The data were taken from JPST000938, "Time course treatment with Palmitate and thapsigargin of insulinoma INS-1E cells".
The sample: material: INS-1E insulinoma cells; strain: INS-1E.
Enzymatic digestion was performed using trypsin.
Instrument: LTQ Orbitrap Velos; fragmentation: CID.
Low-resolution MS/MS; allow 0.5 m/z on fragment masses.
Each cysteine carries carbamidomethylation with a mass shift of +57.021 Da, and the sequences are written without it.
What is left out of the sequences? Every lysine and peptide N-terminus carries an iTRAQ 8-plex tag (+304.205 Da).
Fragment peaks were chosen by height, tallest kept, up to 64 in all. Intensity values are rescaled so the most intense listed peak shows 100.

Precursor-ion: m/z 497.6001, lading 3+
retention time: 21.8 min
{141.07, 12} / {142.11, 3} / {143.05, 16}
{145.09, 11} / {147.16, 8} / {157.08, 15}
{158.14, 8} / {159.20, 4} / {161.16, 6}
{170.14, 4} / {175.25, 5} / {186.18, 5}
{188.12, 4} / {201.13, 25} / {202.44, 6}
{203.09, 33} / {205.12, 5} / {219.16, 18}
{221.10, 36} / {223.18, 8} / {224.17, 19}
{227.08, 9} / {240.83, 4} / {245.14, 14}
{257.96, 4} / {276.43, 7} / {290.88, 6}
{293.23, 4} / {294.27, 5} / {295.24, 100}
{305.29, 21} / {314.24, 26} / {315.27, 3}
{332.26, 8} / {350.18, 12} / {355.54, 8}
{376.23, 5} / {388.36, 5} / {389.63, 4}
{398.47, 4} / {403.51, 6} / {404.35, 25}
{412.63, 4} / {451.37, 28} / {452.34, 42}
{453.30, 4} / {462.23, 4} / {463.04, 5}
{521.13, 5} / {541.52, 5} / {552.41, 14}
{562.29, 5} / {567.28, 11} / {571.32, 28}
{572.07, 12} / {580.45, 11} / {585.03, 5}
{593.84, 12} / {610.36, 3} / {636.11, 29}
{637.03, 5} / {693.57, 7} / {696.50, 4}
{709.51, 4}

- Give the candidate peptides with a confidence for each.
  FQEKEDS (0.98)

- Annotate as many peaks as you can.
  452.34 (b1), 221.10 (y2), 203.09 (y2-H2O), 636.11 (b5++), 571.32 (b4++), 552.41 (a2), 350.18 (y3), 580.45 (b2), 693.57 (b6++), 709.51 (b3), 453.30 (b1 13C)

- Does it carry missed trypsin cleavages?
  Missed sites: 1, after K4.

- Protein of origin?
  DNA-directed RNA polymerase I subunit RPA12 (Polr1h, Q6MFY5, Rattus norvegicus), residues 117 to 123.

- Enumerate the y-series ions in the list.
  y2 and y3.